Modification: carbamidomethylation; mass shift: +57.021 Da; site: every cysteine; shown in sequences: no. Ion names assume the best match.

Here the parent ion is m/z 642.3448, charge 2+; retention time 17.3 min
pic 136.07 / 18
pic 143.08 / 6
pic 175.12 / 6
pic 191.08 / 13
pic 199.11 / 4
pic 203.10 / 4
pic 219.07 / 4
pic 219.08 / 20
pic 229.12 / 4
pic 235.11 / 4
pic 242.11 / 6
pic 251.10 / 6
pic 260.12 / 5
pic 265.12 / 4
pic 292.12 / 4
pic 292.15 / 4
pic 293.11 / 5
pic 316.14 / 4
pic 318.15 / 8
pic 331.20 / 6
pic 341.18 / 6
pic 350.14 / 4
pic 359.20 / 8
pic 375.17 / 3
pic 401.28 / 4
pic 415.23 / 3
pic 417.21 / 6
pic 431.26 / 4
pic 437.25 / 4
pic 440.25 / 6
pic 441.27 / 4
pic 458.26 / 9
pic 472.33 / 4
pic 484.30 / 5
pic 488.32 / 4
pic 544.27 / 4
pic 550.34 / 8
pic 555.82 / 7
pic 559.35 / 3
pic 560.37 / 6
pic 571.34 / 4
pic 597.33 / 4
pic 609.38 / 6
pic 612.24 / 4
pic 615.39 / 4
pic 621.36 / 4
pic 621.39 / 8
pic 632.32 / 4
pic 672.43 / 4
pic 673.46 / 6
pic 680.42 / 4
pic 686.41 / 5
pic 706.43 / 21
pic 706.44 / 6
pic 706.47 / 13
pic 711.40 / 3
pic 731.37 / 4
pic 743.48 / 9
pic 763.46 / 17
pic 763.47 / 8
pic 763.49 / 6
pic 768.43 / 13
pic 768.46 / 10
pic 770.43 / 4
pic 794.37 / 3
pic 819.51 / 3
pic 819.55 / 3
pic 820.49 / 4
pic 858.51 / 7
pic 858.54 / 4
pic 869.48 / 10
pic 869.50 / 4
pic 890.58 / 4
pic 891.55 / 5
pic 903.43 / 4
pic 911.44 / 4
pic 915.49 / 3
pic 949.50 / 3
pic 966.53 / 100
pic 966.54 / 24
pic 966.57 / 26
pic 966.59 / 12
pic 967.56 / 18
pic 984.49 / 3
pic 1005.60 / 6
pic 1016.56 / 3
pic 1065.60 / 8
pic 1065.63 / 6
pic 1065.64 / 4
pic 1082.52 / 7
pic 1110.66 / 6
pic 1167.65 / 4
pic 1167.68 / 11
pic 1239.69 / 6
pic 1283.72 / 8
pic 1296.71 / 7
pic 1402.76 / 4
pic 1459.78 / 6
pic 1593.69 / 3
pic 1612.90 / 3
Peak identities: [(175.12, "y1"), (437.25, "y3"), (550.34, "y4"), (621.36, "y5"), (768.43, "y6"), (869.48, "y7"), (966.54, "y8"), (1065.60, "y9"), (219.08, "b2"), (318.15, "b3"), (949.50, "y8-NH3"), (191.08, "a2"), (136.07, "imm. Y")]
Peptide matches:
- SMVPTFALVYR - almost certain, 99%
Mods: none
Monoisotopic mass: 1282.6744 Da
Precursor error: +0.5 ppm
Intensity explained: 19%
Precursor neutral mass: 1282.675 Da
Order not fixed by the main ion series: S1-M2, V9-Y10

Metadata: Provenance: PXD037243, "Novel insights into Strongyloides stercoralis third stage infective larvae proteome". Sample organism: Strongyloides stercoralis. Sample conditions: material: infective third-stage larvae (iL3); time: 3 days agar plate culture; extract: RapiGest SF in TEAB lysate, tryptic digest. Peptides were generated by digestion with trypsin. Data were collected on TripleTOF 5600.